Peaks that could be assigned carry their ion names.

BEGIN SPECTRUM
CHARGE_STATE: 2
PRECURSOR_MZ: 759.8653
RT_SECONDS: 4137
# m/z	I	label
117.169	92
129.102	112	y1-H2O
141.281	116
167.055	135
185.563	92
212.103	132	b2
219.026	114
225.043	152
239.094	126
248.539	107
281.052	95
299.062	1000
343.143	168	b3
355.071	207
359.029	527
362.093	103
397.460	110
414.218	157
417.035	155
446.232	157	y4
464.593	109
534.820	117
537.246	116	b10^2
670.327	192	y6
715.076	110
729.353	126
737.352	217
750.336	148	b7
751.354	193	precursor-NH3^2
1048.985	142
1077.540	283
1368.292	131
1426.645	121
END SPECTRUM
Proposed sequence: [Carbamidomethyl]-GPMVGNHVSHANNK - 35%

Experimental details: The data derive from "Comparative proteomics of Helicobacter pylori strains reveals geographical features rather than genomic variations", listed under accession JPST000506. Sample conditions: organism: Helicobacter pylori. Proteins were proteolysed with trypsin.